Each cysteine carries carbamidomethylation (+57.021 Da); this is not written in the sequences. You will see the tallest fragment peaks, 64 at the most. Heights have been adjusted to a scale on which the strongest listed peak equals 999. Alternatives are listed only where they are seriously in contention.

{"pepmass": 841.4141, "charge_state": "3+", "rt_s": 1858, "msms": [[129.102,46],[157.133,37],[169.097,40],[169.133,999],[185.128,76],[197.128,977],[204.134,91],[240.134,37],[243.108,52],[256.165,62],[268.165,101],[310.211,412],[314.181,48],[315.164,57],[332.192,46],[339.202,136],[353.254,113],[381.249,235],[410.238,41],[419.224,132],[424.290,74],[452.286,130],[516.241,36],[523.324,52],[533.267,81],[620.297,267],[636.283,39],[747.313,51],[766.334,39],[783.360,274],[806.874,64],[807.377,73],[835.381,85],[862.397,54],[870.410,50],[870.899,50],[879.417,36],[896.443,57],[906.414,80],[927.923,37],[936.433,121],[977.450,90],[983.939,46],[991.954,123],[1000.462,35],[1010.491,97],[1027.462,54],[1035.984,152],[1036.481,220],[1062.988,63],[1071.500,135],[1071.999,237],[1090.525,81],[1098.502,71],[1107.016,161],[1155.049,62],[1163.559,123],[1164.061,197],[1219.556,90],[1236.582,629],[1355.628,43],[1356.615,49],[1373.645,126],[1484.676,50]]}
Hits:
* PVIAAAQNQQQHPENIYSNSQGK (secure, 99%)
Modified residues: none | Chemical formula: C107H168N34O37 | Error: -4.2 ppm | Explained intensity: 90% | Backbone bonds with an ion: 17 of 22 | Stretches of unproven order: P1-V2, P13-E14, G22-K23
Annotation: y1-H2O 129.102, internal IA-CO 157.133, a2 169.133, internal IA 185.128, b2 197.128, y2 204.134, internal QN 243.108, internal IAA 256.165, b3 310.211, y3-H2O 314.181, y3-NH3 315.164, y3 332.192, a4 353.254, b4 381.249, y4 419.224, a5 424.290, b5 452.286, y5-NH3 516.241, b6 523.324, y5 533.267, y6 620.297, y7-NH3 766.334, y7 783.360, y14-NH3++ 806.874, y14-NH3++ 13C 807.377, y15-H2O++ 870.410, y15-NH3++ 870.899, y15++ 879.417, y8 896.443, y16-NH3++ 927.923, y16++ 936.433, y17-NH3++ 991.954, y17++ 1000.462, y9 1010.491, y18-NH3++ 1027.462, y18++ 1035.984, y18++ 13C 1036.481, y19-NH3++ 1062.988, y19++ 1071.500, y19++ 13C 1071.999, y20-NH3++ 1098.502, y20++ 1107.016, y21-NH3++ 1155.049, y21++ 1163.559, y21++ 13C 1164.061, y11-NH3 1219.556, y11 1236.582, y12-H2O 1355.628, y12-NH3 1356.615, y12 1373.645, y13-NH3 1484.676

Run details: Sample source (organism): Homo sapiens. Proteolysis was carried out with trypsin. Peptides were fragmented with HCD.